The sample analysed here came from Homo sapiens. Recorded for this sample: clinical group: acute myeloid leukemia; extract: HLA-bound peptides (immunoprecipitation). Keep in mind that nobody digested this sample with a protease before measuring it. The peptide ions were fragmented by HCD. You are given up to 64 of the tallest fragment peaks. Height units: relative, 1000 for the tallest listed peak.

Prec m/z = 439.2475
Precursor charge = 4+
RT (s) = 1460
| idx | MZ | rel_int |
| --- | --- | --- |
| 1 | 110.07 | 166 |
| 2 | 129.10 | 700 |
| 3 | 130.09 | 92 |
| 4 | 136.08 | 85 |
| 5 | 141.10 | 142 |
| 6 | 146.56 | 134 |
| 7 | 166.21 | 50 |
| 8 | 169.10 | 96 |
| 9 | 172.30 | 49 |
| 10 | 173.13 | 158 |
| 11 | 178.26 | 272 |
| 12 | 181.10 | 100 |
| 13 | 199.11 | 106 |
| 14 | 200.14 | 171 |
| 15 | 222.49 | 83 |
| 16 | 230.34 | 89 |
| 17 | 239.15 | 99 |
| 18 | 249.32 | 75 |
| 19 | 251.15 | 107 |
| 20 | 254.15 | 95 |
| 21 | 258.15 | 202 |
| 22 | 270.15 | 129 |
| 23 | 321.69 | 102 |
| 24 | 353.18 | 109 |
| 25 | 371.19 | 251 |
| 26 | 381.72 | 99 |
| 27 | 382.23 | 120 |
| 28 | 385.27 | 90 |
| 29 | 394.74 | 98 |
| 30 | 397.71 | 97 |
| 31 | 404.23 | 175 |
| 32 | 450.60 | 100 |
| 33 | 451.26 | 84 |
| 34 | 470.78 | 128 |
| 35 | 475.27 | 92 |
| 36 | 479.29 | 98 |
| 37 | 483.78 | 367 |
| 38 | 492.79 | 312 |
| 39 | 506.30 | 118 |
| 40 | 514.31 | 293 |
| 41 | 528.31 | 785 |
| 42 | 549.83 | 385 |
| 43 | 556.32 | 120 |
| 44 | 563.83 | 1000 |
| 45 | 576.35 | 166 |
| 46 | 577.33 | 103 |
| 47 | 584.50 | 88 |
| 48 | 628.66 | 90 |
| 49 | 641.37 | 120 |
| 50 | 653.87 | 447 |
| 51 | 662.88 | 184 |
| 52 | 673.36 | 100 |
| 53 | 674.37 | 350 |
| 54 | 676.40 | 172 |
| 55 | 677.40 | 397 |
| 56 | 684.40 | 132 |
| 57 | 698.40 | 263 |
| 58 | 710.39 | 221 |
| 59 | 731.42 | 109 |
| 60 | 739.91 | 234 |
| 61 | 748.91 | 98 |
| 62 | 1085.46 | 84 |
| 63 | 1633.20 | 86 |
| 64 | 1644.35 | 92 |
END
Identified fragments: 563.83 [b12 2+], 528.31 [b11 2+], 653.87 [b14-H2O 2+], 483.78 [b10-H2O 2+], 492.79 [b10 2+], 698.40 [b15 2+], 371.19 [int. PTAT], 739.91 [b16-H2O 2+], 258.15 [y3], 662.88 [b14 2+], 200.14 [b2], 270.15 [int. APT], 748.91 [b16 2+]
Putative peptide: KARRAASAATAAPTATPAA, probability 0.90
Molecular formula: C73H128N26O24
Matched intensity: 38%
Neutral mass: 1752.961 Da